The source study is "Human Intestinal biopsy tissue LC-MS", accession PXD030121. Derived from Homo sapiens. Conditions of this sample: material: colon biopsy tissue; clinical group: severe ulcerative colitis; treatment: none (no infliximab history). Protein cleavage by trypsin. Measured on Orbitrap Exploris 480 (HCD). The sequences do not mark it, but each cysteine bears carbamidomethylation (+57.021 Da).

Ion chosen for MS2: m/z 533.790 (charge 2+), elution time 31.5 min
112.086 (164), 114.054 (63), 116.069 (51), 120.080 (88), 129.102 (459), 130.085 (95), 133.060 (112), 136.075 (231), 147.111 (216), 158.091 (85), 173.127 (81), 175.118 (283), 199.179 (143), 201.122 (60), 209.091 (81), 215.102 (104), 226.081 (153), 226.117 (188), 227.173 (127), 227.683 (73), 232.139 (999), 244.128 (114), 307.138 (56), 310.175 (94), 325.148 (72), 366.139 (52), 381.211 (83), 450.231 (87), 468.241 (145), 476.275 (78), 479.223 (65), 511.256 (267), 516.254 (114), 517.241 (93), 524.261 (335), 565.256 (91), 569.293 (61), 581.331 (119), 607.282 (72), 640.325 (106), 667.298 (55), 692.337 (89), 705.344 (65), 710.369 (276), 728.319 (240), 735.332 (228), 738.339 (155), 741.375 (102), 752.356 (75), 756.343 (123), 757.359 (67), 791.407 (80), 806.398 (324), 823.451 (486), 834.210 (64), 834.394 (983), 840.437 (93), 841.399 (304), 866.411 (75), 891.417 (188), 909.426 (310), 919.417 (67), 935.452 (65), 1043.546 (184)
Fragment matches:
120.08 imm F
129.10 y1-H2O
130.09 y1-NH3
147.11 y1
226.12 b2-H2O
244.13 b2
381.21 y3
450.23 y4-H2O
468.24 y4
476.28 y8²⁺
581.33 y5
710.37 y6
823.45 y7
Peptide call: DKLELSFSK (prob. 99%)
Matched intensity: 23%; Backbone bonds with an ion: 7 of 8; Source protein: N-myc-interactor (NMI, Q13287); Precursor neutral mass: 1065.565 Da